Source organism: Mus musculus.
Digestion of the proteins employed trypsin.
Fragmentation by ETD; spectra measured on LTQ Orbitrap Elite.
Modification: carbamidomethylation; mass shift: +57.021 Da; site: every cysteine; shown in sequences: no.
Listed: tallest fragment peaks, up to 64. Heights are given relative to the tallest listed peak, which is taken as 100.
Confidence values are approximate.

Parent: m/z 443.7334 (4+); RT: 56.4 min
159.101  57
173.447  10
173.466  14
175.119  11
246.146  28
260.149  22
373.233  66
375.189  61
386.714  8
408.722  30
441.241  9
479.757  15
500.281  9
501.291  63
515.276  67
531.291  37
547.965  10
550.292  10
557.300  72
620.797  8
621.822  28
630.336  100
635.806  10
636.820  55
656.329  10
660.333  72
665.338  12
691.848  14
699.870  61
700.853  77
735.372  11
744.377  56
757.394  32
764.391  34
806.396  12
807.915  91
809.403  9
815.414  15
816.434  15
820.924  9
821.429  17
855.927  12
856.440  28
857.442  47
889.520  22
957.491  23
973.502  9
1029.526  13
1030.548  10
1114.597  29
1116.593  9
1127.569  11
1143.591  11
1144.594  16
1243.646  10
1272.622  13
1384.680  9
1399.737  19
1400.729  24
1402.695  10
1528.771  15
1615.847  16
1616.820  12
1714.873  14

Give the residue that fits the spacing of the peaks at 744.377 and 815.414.
The difference is 71.037, which corresponds to alanine (A), residue mass 71.037.

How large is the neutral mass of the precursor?
From (m/z − 1.00728) × 4 we get 1770.904 Da.

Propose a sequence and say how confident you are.
DLERERAAANEQLTR - 0.99

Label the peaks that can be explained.
y1	175.119
y9	973.502
z1	159.101
z2	260.149
z3	373.233
z4	501.291
z5	630.336
z6	744.377
z7	815.414
z9	957.491
z10^2	557.300
z11^2	621.822
z12^2	699.870
z13^2	764.391
c2	246.146
c3	375.189
c4	531.291
c5	660.333
c6	816.434
c6^2	408.722
c8^2	479.757
c9^2	515.276
c10	1143.591
c11	1272.622
c11^2	636.820
c12^2	700.853
c13^2	757.394
c14^2	807.915
z10+H	1114.597
z11+H	1243.646
z12+H	1399.737
z12+H 13C	1400.729

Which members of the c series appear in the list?
c2, c3, c4, c5, c6, c8, c9, c10, c11, c12, c13 and c14.

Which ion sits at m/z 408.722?
m/z 408.722 is assigned as c6^2, that is, the first 6 residues (DLERER), charge 2+.